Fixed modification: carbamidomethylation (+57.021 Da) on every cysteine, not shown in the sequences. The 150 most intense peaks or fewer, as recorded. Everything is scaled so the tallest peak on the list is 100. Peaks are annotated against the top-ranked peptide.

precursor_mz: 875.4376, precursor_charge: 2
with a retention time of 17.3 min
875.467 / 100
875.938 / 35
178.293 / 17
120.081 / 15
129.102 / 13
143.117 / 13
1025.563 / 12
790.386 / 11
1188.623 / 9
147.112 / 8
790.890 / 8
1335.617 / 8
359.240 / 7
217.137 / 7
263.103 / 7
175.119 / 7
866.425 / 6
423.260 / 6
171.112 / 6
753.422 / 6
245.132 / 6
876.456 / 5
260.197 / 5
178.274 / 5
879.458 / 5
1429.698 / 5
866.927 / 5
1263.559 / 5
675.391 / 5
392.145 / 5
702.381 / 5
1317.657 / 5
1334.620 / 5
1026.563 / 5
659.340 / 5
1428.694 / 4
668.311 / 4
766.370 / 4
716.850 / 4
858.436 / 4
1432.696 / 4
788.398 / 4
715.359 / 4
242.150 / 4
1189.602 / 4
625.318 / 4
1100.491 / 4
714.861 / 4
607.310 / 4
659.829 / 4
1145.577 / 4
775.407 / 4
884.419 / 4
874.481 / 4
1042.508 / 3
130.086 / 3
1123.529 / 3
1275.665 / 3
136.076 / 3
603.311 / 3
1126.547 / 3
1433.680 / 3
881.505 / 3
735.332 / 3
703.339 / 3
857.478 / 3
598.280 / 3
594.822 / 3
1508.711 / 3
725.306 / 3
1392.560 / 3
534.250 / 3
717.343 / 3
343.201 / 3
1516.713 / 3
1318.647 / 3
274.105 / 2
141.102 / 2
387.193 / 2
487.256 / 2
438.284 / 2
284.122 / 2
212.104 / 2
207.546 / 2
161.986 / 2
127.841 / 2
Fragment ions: 147.112 = y1, 260.197 = y2, 423.260 = y3, 625.318 = y5, 753.422 = y6, 881.505 = y7, 1025.563 = y9, 1188.623 = y10, 594.822 = y10++, 1317.657 = y11, 659.340 = y11++, 1432.696 = y12, 716.850 = y12++, 790.386 = y13++, 171.112 = b2, 725.306 = b6, 129.102 = y1-H2O, 130.086 = y1-NH3, 607.310 = y5-H2O, 598.280 = b11-NH3++, 143.117 = a2, 866.425 = precursor-H2O++, 392.145 = internal FDE, 120.081 = imm. F, 136.076 = imm. Y, 790.890 = y13++ 13C, 866.927 = precursor-H2O++ 13C, 1026.563 = y9 13C
Proposed peptides:
- GLFDEYGSKKSDYIK	99%
Calculated mass: 1748.8621 Da | Mass error: -0.8 ppm | Share of listed intensity explained: 33% | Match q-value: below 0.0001 | Residues whose order the peaks leave open: G1-L2, G7-S8, S11-D12

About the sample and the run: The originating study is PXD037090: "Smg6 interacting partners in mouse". Sample: Mus musculus. The sample: material: chromatoid body from testis; genotype: Smg6 germ-cell conditional knockout (Ngn3-Cre); extract: DDX4 immunoprecipitation (chromatoid body isolation). enzyme=trypsin. Tandem mass spectra were obtained on LTQ Orbitrap Elite by means of HCD fragmentation.